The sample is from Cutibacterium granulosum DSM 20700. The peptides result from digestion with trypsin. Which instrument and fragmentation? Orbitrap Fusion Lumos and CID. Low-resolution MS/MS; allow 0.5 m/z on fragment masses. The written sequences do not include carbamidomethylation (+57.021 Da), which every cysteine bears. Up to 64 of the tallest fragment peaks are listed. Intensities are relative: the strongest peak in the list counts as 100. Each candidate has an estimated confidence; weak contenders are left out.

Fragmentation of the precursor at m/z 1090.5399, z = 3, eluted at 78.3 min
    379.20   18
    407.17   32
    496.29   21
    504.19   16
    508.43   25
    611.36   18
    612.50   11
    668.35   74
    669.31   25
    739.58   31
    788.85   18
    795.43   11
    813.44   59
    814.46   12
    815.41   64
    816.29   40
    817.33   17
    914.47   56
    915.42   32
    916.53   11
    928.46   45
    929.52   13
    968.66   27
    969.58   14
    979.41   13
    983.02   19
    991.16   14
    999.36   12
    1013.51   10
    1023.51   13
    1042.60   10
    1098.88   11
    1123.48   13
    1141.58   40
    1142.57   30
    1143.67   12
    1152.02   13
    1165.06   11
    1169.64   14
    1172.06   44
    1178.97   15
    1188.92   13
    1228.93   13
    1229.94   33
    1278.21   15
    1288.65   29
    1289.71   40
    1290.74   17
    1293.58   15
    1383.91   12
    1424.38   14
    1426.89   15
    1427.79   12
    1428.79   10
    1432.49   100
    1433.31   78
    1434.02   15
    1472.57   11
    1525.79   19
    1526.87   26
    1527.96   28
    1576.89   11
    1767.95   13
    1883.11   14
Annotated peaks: 496.29 is y4 | 611.36 is y5 +N(+0.98) | 668.35 is y6 +G | 815.41 is y7 +M(+15.99) | 928.46 is y8 +L | 1141.58 is y10 +NV | 1288.65 is y11 +F | 979.41 is y18(2+) | 1178.97 is y22(2+) | 1383.91 is y26(2+) | 1432.49 is y27(2+) +P | 407.17 is b4 | 504.19 is b5 +P | 813.44 is b8 +PLV | 914.47 is b9 +T | 1426.89 is b14 | 1525.79 is b15 +V | 1883.11 is b19 | 1172.06 is b23(2+) | 1123.48 is y10-H2O | 1169.64 is y22-H2O(2+) | 795.43 is b8-H2O | 379.20 is a4 | 669.31 is y6+i | 814.46 is b8+i | 816.29 is y7+i | 915.42 is b9+i | 929.52 is y8+i | 1142.57 is y10+i | 1427.79 is b14+i
Suggested sequence: DAGYPPLVTPSSQIVGTQAVFNVLM(+15.99)GN(+0.98)GEYK
Confidence: 0.95
Other contenders: none found
Formula: C146H225N35O48S; Theoretical neutral mass: 3268.5962 Da; Precursor mass error: +0.5 ppm; Bond coverage: 15 of 30; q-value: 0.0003; Protein: Oxaloacetate decarboxylase (H641_04583, U1FCV3); Species: Cutibacterium granulosum; Measured neutral mass: 3268.598 Da